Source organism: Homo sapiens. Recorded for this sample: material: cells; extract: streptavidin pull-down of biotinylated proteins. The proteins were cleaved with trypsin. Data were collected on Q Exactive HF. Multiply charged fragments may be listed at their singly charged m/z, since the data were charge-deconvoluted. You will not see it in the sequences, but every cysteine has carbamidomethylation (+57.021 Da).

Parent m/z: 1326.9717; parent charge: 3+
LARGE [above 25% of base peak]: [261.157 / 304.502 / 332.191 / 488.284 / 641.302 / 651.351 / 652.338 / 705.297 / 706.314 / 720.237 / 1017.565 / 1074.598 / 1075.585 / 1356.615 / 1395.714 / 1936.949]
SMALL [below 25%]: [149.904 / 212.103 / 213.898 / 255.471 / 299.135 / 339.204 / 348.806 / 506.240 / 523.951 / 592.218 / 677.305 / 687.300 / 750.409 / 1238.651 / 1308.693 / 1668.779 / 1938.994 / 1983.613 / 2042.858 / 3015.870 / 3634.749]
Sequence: YM[Oxidation]GSHIPESPLQFYVNYPNSGSVSAYGPGLVYGVANK (0.90)
Molecular formula: C182H264N44O55S | Theoretical neutral mass: 3977.8934 Da | Mass error: -0.0 ppm | Matched intensity: 64% | Organism: Homo sapiens | Stretches of unproven order: Y1-H5, P7-Q12, F13-Y17, P18-V23, A25-Y26, P28-L30, G33-V34, N36-K37
Peak labels: 261.157: y2; 332.191: y3; 488.284: y5; 651.351: y6; 750.409: y7; 1017.565: y10; 1074.598: y11; 1308.693: y13; 1395.714: y14; 1936.949: y20; 592.218: b5; 705.297: b6; 1356.615: b12; 641.302: b6-CH4SO; 687.300: b6-H2O; 677.305: a6; 212.103: internal-PN; 299.135: internal-PNS